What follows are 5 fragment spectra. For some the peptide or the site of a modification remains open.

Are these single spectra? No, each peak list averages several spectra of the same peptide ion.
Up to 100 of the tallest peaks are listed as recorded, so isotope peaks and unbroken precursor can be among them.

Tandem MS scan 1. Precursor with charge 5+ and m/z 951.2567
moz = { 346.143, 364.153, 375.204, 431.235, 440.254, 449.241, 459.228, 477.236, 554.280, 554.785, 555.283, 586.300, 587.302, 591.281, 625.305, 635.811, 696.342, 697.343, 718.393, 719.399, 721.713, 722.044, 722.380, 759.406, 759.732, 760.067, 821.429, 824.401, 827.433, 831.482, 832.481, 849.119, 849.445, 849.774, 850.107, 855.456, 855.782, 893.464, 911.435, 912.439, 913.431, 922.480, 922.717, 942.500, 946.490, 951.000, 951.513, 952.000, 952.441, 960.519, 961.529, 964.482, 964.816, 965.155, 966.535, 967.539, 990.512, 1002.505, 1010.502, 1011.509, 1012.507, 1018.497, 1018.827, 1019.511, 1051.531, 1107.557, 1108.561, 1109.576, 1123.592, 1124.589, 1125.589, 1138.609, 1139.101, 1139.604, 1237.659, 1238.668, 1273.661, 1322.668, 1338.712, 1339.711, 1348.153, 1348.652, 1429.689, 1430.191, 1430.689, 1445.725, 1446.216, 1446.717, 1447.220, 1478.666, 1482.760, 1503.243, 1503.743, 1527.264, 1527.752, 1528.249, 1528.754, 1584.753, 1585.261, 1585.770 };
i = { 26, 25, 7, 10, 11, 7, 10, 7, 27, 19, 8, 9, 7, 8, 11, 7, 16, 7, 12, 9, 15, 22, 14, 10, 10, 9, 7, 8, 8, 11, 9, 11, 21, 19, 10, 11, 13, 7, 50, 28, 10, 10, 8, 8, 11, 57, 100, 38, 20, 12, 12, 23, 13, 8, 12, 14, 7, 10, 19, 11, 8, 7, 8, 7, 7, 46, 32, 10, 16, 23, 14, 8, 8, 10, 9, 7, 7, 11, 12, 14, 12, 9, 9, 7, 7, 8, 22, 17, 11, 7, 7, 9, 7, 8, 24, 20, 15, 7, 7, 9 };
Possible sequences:
1. ESFINPVTN[Deamidated]N[Deamidated]TIFIHYIGPTKPWHDWAWDYPVSQAFMEAK | likely, 65%
2. ESFIN[Deamidated]PVTNN[Deamidated]TIFIHYIGPTKPWHDWAWDYPVSQAFMEAK | long shot, 15%
3. ESFIN[Deamidated]PVTN[Deamidated]NTIFIHYIGPTKPWHDWAWDYPVSQAFMEAK | long shot, 10%
The doubt is over which residue is modified.
Interpreted peaks for the leading candidate: {"625.305": "y5+", "696.342": "y6+ +A", "824.401": "y7+ +Q", "911.435": "y8+ +S", "1010.502": "y9+ +V", "1107.557": "y10+ +P", "554.280": "y10++", "635.811": "y11++ +Y", "364.153": "b3+ +ESF", "477.236": "b4+ +I", "591.281": "b5+ +N", "346.143": "b3-H2O+", "459.228": "b4-H2O+", "449.241": "a4+", "1584.753": "parent+++", "375.204": "int. FIN", "431.235": "int. YIGP", "554.785": "y10++ M+1", "555.283": "y10++ M+2", "697.343": "y6+ M+1", "912.439": "y8+ M+1", "913.431": "y8+ M+2", "1011.509": "y9+ M+1", "1012.507": "y9+ M+2", "1108.561": "y10+ M+1", "1109.576": "y10+ M+2"}

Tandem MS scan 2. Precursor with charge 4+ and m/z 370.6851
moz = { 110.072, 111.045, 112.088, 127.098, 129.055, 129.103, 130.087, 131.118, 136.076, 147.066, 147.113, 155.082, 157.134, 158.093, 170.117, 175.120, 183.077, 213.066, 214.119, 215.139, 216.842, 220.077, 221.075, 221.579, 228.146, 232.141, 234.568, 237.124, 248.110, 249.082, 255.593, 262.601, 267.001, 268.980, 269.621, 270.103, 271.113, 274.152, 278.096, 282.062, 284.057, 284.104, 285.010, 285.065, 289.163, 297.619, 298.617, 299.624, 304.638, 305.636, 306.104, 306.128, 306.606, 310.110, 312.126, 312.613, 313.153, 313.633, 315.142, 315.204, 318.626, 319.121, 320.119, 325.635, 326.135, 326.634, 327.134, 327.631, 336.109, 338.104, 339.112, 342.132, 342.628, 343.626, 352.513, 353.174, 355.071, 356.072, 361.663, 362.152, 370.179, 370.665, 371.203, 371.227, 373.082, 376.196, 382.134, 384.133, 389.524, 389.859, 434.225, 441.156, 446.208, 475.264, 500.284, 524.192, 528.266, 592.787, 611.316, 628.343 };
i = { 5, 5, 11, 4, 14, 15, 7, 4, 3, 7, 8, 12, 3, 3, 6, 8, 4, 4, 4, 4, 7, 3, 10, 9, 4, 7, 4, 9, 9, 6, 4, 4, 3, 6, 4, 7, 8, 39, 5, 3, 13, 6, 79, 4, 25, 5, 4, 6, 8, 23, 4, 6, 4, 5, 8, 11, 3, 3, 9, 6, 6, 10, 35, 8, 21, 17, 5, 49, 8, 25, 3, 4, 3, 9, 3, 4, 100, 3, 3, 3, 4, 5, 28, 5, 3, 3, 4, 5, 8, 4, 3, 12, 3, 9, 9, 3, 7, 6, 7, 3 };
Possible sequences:
1. E[Glu->pyro-Glu]ALEAQREHGTEK | very likely, 90%
Calculated monoisotopic mass: 1478.7114 Da | Residues whose order the peaks leave open: E1-A2, A5-H9, G10-E12
Interpreted peaks: {"147.113": "y1+ +K", "434.225": "y4+ +GTE", "528.266": "y9++", "352.513": "y9+++", "592.787": "y10++ +E", "183.077": "b2+ +E[Glu->pyro-Glu]A", "129.103": "y1-H2O+", "130.087": "y1-NH3+", "155.082": "a2+", "110.072": "immonium H", "112.088": "immonium R-NH3"}

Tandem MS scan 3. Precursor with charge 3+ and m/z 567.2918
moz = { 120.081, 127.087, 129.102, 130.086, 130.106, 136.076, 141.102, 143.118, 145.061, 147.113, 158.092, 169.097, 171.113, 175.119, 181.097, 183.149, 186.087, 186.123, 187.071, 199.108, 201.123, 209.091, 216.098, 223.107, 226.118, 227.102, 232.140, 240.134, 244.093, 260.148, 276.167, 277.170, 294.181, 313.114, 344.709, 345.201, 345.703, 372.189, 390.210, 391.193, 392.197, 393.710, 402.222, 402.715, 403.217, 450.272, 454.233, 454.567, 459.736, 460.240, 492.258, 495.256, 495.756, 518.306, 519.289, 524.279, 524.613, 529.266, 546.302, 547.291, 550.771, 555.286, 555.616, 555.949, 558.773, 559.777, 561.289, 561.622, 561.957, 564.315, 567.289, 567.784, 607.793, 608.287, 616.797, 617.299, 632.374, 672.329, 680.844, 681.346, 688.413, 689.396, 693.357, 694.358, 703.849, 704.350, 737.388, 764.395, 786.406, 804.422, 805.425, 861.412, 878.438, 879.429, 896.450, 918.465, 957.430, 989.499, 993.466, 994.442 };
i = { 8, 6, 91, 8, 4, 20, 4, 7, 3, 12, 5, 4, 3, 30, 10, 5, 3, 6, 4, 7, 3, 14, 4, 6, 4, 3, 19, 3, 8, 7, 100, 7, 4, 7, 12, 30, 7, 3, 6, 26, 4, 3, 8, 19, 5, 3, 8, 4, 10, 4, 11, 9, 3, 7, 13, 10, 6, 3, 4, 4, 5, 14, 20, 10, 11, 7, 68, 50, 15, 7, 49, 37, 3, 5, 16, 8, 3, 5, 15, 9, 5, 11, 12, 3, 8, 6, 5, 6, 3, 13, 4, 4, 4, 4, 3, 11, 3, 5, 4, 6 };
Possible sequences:
1. EPIKNEANN[Deamidated]GLKN[Deamidated]TR | near certain, 99%
Calculated monoisotopic mass: 1698.8537 Da | Organism: Escherichia coli | Residues whose order the peaks leave open: N5-E6
Interpreted peaks: {"175.119": "y1+ +R", "276.167": "y2+ +T", "391.193": "y3+ +N[Deamidated]", "519.289": "y4+ +K", "260.148": "y4++", "632.374": "y5+ +L", "689.396": "y6+ +G", "345.201": "y6++", "804.422": "y7+ +N[Deamidated]", "402.715": "y7++", "918.465": "y8+ +N", "459.736": "y8++", "989.499": "y9+ +A", "495.256": "y9++", "616.797": "y11++ +NE", "680.844": "y12++ +K", "454.233": "y12+++", "737.388": "y13++ +I", "524.279": "y14+++ +P", "227.102": "b2+ +EP", "896.450": "b8+", "158.092": "y1-NH3+", "786.406": "y7-H2O+", "393.710": "y7-H2O++", "550.771": "y10-H2O++", "607.793": "y11-H2O++", "608.287": "y11-NH3++", "672.329": "y12-NH3++", "209.091": "b2-H2O+", "450.272": "b4-H2O+", "564.315": "b5-H2O+", "693.357": "b6-H2O+", "764.395": "b7-H2O+", "878.438": "b8-H2O+", "879.429": "b8-NH3+", "993.466": "b9-H2O+", "994.442": "b9-NH3+", "703.849": "b13-H2O++", "199.108": "a2+", "561.289": "parent-H2O+++", "567.289": "parent+++", "143.118": "int. GL-CO", "171.113": "int. GL", "186.087": "int. AN", "216.098": "int. NE-CO", "244.093": "int. NE", "372.189": "int. KNE", "277.170": "y2+ M+1", "345.703": "y6++ M+1", "392.197": "y3+ M+1", "403.217": "y7++ M+1", "454.567": "y12+++ M+1", "460.240": "y8++ M+1", "495.756": "y9++ M+1", "524.613": "y14+++ M+1", "561.622": "parent-H2O+++ M+1", "561.957": "parent-H2O+++ M+2", "617.299": "y11++ M+1", "681.346": "y12++ M+1", "694.358": "b6-H2O+ M+1", "704.350": "b13-H2O++ M+1", "805.425": "y7+ M+1"}

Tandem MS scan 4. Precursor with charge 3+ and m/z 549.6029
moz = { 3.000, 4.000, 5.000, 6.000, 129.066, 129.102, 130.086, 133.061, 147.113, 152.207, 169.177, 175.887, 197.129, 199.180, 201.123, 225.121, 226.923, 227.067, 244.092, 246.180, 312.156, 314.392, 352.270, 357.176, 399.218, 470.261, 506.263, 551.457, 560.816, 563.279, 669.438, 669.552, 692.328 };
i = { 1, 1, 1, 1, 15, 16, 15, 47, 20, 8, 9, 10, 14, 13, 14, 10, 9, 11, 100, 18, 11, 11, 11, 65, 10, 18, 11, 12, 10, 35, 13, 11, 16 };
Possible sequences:
1. DQLLEN[Deamidated]LQEGMEVK | near certain, 99%
Calculated monoisotopic mass: 1645.7869 Da | Organism: Escherichia coli | Residues whose order the peaks leave open: D1-Q2, E5-Q8, M11-E12
Interpreted peaks: {"147.113": "y1+ +K", "246.180": "y2+ +V", "506.263": "y4+ +ME", "563.279": "y5+ +G", "692.328": "y6+ +E", "244.092": "b2+ +DQ", "357.176": "b3+ +L", "470.261": "b4+ +L", "129.102": "y1-H2O+", "130.086": "y1-NH3+", "227.067": "b2-NH3+"}

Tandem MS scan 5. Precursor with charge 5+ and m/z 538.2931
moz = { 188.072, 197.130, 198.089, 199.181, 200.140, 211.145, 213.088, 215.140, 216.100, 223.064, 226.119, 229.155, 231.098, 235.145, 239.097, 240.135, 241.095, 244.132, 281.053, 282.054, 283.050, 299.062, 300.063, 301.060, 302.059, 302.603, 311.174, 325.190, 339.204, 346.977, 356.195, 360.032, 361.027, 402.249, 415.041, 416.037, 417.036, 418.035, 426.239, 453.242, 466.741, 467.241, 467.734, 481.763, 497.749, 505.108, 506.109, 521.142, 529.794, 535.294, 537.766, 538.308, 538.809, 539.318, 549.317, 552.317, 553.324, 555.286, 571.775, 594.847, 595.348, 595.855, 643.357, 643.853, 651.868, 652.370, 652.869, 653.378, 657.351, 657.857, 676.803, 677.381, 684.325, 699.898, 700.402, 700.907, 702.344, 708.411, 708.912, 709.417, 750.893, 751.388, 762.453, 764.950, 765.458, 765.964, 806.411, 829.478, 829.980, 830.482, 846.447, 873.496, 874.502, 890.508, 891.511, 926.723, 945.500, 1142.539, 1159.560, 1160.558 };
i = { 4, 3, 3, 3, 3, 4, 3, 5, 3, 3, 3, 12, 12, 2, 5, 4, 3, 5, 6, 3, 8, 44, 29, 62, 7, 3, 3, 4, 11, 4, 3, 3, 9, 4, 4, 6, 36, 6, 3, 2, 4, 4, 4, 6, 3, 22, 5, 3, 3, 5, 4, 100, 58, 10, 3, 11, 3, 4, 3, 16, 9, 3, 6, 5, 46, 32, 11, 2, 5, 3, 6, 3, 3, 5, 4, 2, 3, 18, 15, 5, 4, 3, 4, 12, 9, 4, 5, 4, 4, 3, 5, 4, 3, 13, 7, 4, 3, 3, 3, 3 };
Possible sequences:
1. EKSVEELNTELLNLLREQFNLR | near certain, 99%
Calculated monoisotopic mass: 2686.4290 Da | Organism: Escherichia coli | Residues whose order the peaks leave open: E1-E6, L7-T9, N20-R22
Interpreted peaks: {"402.249": "y3+ +NLR", "549.317": "y4+ +F", "677.381": "y5+ +Q", "806.411": "y6+ +E", "481.763": "y7++ +R", "594.847": "y9++ +LL", "651.868": "y10++ +N", "708.411": "y11++ +L", "764.950": "y12++ +L", "829.478": "y13++ +E", "702.344": "b6+", "1159.560": "b10+", "945.500": "y7-NH3+", "529.794": "y8-NH3++", "643.357": "y10-NH3++", "699.898": "y11-NH3++", "240.135": "b2-H2O+", "426.239": "b4-H2O+", "555.286": "b5-H2O+", "684.325": "b6-H2O+", "1142.539": "b10-NH3+", "571.775": "b10-NH3++", "595.348": "y9++ M+1", "595.855": "y9++ M+2", "643.853": "y10-NH3++ M+1", "652.370": "y10++ M+1", "652.869": "y10++ M+2", "653.378": "y10++ M+3", "700.402": "y11-NH3++ M+1", "700.907": "y11-NH3++ M+2", "708.912": "y11++ M+1", "709.417": "y11++ M+2", "765.458": "y12++ M+1", "765.964": "y12++ M+2", "829.980": "y13++ M+1", "830.482": "y13++ M+2", "1160.558": "b10+ M+1"}

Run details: Sample from Escherichia coli. Ion dissociation was performed by HCD.